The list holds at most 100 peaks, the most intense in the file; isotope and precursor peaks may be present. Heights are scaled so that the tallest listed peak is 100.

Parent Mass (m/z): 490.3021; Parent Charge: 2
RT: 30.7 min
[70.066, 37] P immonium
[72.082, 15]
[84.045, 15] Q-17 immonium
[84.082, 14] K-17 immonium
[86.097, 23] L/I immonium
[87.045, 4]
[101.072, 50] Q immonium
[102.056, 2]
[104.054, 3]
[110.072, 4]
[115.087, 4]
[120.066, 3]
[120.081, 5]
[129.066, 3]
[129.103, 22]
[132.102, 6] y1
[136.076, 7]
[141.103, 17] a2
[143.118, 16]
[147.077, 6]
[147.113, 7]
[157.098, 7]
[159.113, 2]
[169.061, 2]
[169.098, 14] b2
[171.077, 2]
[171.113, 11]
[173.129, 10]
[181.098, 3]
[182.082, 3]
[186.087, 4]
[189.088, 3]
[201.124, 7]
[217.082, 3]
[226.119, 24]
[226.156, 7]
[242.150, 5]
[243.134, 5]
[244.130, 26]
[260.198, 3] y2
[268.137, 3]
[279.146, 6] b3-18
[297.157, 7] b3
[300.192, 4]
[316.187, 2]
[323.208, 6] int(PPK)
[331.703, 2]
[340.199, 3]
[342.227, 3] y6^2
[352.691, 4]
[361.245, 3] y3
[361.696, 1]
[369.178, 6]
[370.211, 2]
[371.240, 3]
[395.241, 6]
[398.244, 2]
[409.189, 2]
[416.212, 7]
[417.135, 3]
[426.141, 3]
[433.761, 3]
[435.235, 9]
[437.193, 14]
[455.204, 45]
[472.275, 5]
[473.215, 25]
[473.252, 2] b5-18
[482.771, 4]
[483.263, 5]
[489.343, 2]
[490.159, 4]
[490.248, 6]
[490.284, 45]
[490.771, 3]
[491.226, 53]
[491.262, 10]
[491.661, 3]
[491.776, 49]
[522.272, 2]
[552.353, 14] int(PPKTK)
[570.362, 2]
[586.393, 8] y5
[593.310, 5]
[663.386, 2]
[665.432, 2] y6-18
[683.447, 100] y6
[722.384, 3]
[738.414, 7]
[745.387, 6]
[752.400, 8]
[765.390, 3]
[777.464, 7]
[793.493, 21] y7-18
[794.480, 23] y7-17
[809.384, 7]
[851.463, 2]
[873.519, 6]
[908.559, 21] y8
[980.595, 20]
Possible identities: {"APQPPKTKL": 0.99}
Molecular formula: C45H78N12O12 | Calculated mass: 978.5862 Da | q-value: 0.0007 | Protein match: Axonemal dynein light intermediate polypeptide 1 (DNALI1, O14645) | Location: 44-52 | Protein's organism: Homo sapiens | Neutral mass: 978.590 Da

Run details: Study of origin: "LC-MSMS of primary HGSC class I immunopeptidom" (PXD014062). This one is from Homo sapiens. Sample details: material: ovarian tumor tissue; clinical group: high-grade serous ovarian carcinoma; extract: MHC class I immunoprecipitated peptides (W6/32). Digestion: none; peptides measured without protease treatment. Measured on Q Exactive HF.